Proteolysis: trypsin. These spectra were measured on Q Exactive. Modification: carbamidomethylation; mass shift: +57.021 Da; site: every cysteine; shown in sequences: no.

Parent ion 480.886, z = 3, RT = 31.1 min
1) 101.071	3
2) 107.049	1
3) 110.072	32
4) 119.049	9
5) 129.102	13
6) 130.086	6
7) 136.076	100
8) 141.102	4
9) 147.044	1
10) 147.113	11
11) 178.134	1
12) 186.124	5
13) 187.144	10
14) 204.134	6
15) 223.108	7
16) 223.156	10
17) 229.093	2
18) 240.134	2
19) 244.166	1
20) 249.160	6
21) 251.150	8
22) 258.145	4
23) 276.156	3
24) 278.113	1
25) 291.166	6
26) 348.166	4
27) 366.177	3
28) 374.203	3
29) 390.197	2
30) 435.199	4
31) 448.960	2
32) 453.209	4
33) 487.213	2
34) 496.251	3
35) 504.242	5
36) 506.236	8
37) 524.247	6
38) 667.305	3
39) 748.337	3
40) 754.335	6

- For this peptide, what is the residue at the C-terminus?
  Lysine, written K.

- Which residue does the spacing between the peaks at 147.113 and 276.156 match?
  Observed difference: 129.043. Matching residue: glutamate (E). Residue mass: 129.043.

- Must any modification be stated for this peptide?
  The answer is no.

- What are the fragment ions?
  147.113 is y1; 276.156 is y2; 390.197 is y3; 504.242 is y4; 667.305 is y5; 754.335 is y6; 251.150 is b2; 366.177 is b3; 453.209 is b4; 524.247 is b5; 129.102 is y1-H2O; 130.086 is y1-NH3; 258.145 is y2-H2O; 487.213 is y4-NH3; 348.166 is b3-H2O; 435.199 is b4-H2O; 506.236 is b5-H2O; 223.156 is a2; 496.251 is a5; 229.093 is int. NN; 278.113 is int. YN; 110.072 is imm H; 136.076 is imm Y

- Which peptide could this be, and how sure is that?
  HIDSAYSYNNEK, probability 0.99